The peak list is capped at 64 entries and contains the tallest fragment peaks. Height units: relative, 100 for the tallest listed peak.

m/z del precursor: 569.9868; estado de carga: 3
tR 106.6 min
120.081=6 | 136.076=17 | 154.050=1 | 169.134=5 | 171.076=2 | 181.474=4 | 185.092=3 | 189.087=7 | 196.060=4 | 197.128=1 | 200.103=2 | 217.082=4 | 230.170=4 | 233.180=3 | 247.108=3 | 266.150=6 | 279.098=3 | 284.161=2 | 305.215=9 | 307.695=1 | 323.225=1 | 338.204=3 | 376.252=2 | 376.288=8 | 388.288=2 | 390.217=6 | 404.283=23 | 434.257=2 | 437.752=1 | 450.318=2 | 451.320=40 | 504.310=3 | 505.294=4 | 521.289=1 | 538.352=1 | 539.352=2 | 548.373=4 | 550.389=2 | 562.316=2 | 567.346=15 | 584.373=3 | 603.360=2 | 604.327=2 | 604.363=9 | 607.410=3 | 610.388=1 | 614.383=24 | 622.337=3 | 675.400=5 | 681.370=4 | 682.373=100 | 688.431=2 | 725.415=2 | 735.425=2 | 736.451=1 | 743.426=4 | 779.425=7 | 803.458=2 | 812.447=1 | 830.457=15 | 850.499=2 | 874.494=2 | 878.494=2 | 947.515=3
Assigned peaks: 136.076 [immonium Y] | 169.134 [internal-PV-CO] | 189.087 [internal-SE-CO] | 197.128 [internal-PV] | 217.082 [internal-SE] | 266.150 [internal-PVS-H2O] | 279.098 [internal-YD] | 284.161 [internal-PVS] | 305.215 [whole tag] | 307.695 [y2++] | 376.288 [a1] | 404.283 [b1] | 451.320 [y1] | 539.352 [a2] | 567.346 [b2] | 614.383 [y2] | 682.373 [b3] | 725.415 [y3-H2O] | 743.426 [y3] | 779.425 [b4] | 812.447 [y4-H2O] | 830.457 [y4] | 850.499 [a5] | 878.494 [b5] | 947.515 [b6-H2O]
Plausible peptides:
#1 [TMTpro]-VYDPVSEYK[TMTpro] | confident, 99%
Mods: a TMTpro tag on the N-terminus and a TMTpro tag on K9
Molecular formula: C67[13C]14H124N12[15N]4O23
Theoretical neutral mass: 1706.9376 Da
Mass error: +0.5 ppm
Bonds covered: 8 of 8
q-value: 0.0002
Order not shown by the fragments: none

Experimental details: The study covers Homo sapiens and Mus musculus. Protein cleavage by trypsin. Fragment spectra were generated by HCD and measured on Orbitrap Eclipse.